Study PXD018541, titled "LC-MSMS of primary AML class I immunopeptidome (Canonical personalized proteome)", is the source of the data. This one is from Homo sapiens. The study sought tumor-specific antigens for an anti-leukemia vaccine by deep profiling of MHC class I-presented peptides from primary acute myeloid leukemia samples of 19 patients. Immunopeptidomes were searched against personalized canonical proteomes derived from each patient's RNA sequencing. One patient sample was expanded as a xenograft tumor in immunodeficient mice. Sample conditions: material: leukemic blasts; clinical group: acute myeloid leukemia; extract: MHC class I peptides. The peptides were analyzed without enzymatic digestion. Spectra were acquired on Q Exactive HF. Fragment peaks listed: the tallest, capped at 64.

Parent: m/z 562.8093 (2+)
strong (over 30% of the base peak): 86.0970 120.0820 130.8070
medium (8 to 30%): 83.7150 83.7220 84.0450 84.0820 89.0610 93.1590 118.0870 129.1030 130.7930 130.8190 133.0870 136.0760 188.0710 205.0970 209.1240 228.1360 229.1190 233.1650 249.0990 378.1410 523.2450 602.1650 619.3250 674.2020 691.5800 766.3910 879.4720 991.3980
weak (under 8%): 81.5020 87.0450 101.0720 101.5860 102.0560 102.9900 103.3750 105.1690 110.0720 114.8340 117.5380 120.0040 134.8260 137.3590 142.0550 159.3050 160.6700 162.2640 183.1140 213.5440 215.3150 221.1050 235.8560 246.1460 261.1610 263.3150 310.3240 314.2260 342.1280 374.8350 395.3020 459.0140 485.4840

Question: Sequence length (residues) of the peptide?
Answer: It has 9 residues.

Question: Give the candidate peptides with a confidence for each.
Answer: [-17.0265]-QHEKLFIQV - 99%

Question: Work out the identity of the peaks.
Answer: 86.10 L/I immonium, 120.08 F immonium, 228.14 y2-H2O, 229.12 y2-NH3, 84.08 K-NH3 immonium, 84.05 a1, 249.10 b2, 619.33 b5, 879.47 b7, 766.39 b6, 378.14 b3, 118.09 y1, 246.15 y2, 221.11 a2, 101.07 Q immonium, 110.07 H immonium, 102.06 E immonium

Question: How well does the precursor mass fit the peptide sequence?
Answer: The calculated value is m/z 562.8086, and the resulting error is +1.3 ppm.